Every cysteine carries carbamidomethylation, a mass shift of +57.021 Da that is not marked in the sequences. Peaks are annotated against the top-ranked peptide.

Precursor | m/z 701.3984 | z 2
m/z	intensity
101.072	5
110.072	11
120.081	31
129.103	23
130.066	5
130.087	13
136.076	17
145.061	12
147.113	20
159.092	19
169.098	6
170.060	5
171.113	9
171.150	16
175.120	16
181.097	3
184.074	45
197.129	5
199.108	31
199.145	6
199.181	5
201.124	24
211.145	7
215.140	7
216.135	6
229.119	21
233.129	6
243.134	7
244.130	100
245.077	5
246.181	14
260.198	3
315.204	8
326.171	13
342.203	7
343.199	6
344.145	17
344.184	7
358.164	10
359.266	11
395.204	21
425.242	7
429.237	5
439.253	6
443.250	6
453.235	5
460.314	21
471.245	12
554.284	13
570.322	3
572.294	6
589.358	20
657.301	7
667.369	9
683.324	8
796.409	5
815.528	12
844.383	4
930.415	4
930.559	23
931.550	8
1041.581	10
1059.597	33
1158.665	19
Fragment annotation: y1 +K (147.113) | y2 +V (246.181) | y3 +L (359.266) | y4 +T (460.314) | y5 +E (589.358) | y7 +LI (815.528) | y8 +D (930.559) | y9 +E (1059.597) | y10 +V (1158.665) | b2 +SG (145.061) | b3 +V (244.130) | b4 +V (343.199) | y1-18 (129.103) | y1-17 (130.087) | y9-18 (1041.581) | a3 (216.135) | a4 (315.204) | int. IET-18 (326.171) | int. DLI (342.203) | int. VED (344.145) | int. IET (344.184) | int. EDL (358.164) | int. ETLV (443.250) | int. EDLI (471.245)
Possible sequences:
  SGVVEDLIETLVK | 99%
Modified residues: none | Chemical formula: C62H108N14O22 | Monoisotopic mass: 1400.7763 Da | Error: +4.3 ppm | Share of listed intensity explained: 50% | Bond coverage: 10 of 12 | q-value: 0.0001 | Protein: ubiquitinyl hydrolase 1 (NCU03797, Q1K7H3) | Residues: 987-999 | Order not shown by the fragments: S1-G2

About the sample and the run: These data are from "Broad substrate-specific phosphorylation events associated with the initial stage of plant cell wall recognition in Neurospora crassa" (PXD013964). Origin (species): Neurospora crassa. Recorded for this sample: strain: FGSC 2489; genotype: wild type; medium: Vogel's salts, pre-grown on 2% sucrose; treatment: D-xylose; dose: 2 mM; time: 2 minute. The protease used was trypsin. The data come from Q Exactive.